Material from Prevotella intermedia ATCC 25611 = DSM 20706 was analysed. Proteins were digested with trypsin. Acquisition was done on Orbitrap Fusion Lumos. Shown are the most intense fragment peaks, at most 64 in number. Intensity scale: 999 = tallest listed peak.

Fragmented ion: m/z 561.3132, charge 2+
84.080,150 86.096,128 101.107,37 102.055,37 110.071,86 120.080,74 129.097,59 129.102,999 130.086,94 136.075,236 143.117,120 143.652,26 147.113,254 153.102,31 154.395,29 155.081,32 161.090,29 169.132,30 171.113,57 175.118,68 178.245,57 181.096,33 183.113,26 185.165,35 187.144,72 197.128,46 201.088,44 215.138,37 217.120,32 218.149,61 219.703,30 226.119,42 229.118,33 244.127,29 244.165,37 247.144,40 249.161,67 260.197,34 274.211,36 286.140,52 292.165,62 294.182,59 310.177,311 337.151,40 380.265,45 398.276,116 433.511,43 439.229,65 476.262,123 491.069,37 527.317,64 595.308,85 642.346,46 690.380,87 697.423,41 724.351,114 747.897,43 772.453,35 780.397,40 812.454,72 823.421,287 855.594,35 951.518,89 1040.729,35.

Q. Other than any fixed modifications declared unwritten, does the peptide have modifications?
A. No.

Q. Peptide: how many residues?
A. Number of residues: 10.

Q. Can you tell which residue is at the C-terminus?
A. K = lysine.

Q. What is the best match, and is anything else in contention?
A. GLKVEGIDYK
Chance of being right: 0.99

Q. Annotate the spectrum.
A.
  84.08 imm. K-NH3
  86.10 imm. L/I
  101.11 imm. K
  102.06 imm. E
  129.10 y1-H2O+
  130.09 y1-NH3+
  136.08 imm. Y
  143.12 a2+
  147.11 y1+
  153.10 b2-H2O+
  171.11 b2+
  229.12 internal VE
  286.14 internal VEG
  292.17 y2-H2O+
  310.18 y2+
  380.27 b4-H2O+
  398.28 b4+
  476.26 y8++
  527.32 b5+
  595.31 y5+
  697.42 b7+
  724.35 y6+
  812.45 b8+
  823.42 y7+
  951.52 y8+

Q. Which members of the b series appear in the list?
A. b2, b4, b5, b7 and b8.

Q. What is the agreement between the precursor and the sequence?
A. Taking 561.3137 as the calculated m/z, the error equals -0.9 ppm.

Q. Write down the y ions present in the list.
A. y1, y2, y5, y6, y7 and y8.